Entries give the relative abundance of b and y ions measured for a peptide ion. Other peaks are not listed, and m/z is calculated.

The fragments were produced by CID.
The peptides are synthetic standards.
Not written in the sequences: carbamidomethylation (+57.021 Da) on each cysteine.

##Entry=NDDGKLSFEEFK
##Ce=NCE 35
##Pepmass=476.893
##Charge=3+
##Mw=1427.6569
m/z	intensity	annotation
147.113	2	y1
212.116	3	y3^2
230.077	13	b2
265.614	1	b5^2
276.637	2	y4^2
294.181	8	y2
322.156	1	b6^2
345.104	2	b3
350.171	8	y5^2
365.672	2	b7^2
393.687	4	y6^2
423.224	4	y3
503.727	2	b9^2
514.277	2	y8^2
530.221	1	b5
542.787	23	y9^2
552.266	11	y4
568.249	5	b10^2
600.301	100	y10^2
641.783	7	b11^2
657.814	32	y11^2
699.335	8	y5
730.337	1	b7
786.367	8	y6
877.405	1	b8
899.451	2	y7
1006.448	1	b9

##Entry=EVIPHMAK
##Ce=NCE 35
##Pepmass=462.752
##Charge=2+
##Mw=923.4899
m/z	intensity	annotation
147.113	2	y1
218.150	2	y2
229.118	19	b2
243.628	1	y4^2
292.155	23	y5^2
342.202	11	b3
348.697	15	y6^2
349.190	15	y3
354.181	1	b6^2
398.231	11	y7^2
439.255	4	b4
486.249	4	y4
576.314	1	b5
583.302	100	y5
696.386	30	y6
707.354	1	b6
778.392	4	b7
795.455	2	y7

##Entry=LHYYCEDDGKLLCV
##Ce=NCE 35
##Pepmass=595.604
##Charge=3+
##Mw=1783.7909
m/z	intensity	annotation
251.150	1	b2
278.117	14	y2
289.142	1	b4^2
345.204	1	y6^2
369.157	1	b5^2
391.201	3	y3
402.718	2	y7^2
414.214	2	b3
433.679	4	b6^2
460.231	3	y8^2
491.192	14	b7^2
504.285	4	y4
524.753	2	y9^2
548.706	12	b8^2
577.216	24	b9^2
577.277	24	b4
632.380	3	y5
641.264	7	b10^2
686.300	1	y11^2
689.401	7	y6
697.806	10	b11^2
737.308	3	b5
754.348	89	b12^2
767.831	1	y12^2
804.428	6	y7
834.363	100	b13^2
836.361	2	y13^2
866.350	3	b6
919.455	3	y8
981.377	2	b7
1048.498	1	y9
1096.404	1	b8
1153.426	1	b9

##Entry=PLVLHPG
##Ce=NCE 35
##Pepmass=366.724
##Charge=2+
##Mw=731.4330
m/z	intensity	annotation
173.092	52	y2
211.144	37	b2
212.121	3	y4^2
261.655	1	y5^2
280.681	2	b5^2
310.151	16	y3
310.213	16	b3
318.197	1	y6^2
329.208	2	b6^2
423.235	19	y4
423.297	19	b4
522.303	100	y5
560.355	50	b5
635.388	22	y6

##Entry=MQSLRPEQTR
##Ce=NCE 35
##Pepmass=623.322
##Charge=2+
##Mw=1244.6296
m/z	intensity	annotation
260.106	20	b2
276.167	7	y2
347.138	11	b3
357.192	53	b6^2
393.714	8	y6^2
404.225	58	y3
450.257	28	y7^2
460.222	6	b4
485.742	12	b8^2
493.773	27	y8^2
533.268	6	y4
536.266	22	b9^2
557.802	28	y9^2
616.324	53	b5
630.321	100	y5
713.376	5	b6
786.422	8	y6
842.419	76	b7
899.506	13	y7
970.477	47	b8
986.538	14	y8
1071.525	31	b9